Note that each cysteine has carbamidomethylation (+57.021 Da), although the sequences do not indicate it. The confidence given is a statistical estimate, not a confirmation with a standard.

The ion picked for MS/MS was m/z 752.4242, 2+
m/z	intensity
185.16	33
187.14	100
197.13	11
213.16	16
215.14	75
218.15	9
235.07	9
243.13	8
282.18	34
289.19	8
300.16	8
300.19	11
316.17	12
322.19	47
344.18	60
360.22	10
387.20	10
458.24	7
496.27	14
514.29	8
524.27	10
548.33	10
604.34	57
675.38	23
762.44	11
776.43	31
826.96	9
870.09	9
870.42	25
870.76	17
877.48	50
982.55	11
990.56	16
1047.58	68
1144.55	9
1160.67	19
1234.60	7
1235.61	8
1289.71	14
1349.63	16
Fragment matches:
187.14 → a(2)
197.13 → b(2)-H2O
215.14 → b(2)
218.15 → y(2)
243.13 → internal IE
289.19 → y(3)
300.16 → internal EIG
316.17 → internal APF
344.18 → b(3)
360.22 → y(4)
387.20 → internal APFA
458.24 → internal PFAAA
496.27 → b(5)-H2O
514.29 → b(5)
604.34 → y(6)
675.38 → y(7)
776.43 → y(8)
877.48 → y(9)
990.56 → y(10)
1047.58 → y(11)
1160.67 → y(12)
1289.71 → y(13)
Suggested sequence: TIEIGLTTAPFAAAK [99%]
Elemental formula: C69H114N16O21 | Theoretical neutral mass: 1502.8344 Da | Mass error: -0.4 ppm | Share of listed intensity explained: 68% | Cleavages seen: 11 of 14 | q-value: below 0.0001 | Protein match: Nucleoporin NUP170 (NUP170, G0S7B6) | Residues: 525-539 | Organism: Chaetomium thermophilum | Precursor neutral mass: 1502.834 Da | Stretches of unproven order: T1-I2, P10-F11, A14-K15

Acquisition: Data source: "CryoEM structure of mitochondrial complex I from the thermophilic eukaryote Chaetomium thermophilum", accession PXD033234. Derived from Thermochaetoides thermophila. Sample details: material: purified mitochondrial complex I. Protease used: trypsin. These are HCD spectra acquired on Orbitrap Fusion Lumos.